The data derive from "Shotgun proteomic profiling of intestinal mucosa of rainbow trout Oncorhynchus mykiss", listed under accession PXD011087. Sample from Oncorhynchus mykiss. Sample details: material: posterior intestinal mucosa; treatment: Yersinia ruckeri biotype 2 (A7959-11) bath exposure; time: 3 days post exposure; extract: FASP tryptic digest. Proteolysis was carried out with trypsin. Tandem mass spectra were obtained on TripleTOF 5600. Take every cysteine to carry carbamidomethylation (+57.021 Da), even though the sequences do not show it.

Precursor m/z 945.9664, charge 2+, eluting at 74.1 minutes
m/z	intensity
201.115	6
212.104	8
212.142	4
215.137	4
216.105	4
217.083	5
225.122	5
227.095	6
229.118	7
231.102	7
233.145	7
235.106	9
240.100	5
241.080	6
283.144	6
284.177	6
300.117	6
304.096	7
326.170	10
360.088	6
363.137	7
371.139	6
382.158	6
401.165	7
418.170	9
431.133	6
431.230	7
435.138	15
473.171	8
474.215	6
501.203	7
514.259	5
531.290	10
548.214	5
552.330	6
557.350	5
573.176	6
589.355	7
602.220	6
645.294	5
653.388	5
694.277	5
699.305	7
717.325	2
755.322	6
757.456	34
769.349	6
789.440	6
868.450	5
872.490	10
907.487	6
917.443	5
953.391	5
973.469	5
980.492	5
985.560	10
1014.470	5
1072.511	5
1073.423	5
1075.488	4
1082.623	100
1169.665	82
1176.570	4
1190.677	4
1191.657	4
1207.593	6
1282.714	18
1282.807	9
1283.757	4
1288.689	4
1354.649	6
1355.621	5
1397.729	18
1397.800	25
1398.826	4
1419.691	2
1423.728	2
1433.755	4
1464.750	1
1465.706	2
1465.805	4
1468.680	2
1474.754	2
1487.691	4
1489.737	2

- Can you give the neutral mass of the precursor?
  Mass (neutral) 1889.918 Da, computed as (m/z − 1.00728) × 2.

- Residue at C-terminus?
  Residue: arginine (R).

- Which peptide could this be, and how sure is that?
  SSMGMDISPIDLINIER (confidence 99%)

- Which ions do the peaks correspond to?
  531.290 is y4 | 757.456 is y6 | 872.490 is y7 | 985.560 is y8 | 1082.623 is y9 | 1169.665 is y10 | 1282.714 is y11 | 363.137 is b4 | 514.259 is y4-NH3 | 304.096 is internal GMD | 326.170 is internal PID | 435.138 is internal MGMD

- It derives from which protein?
  Nucleolar protein 56 (GSONMT00066189001, A0A060W4J3), residues 256 to 272 (not unique: other genes encoding it, 2).

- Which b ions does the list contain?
  b4.

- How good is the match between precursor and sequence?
  The theoretical value, m/z 945.9686, yields a relative error of -2.3 ppm.

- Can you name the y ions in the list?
  y4, y6, y7, y8, y9, y10 and y11.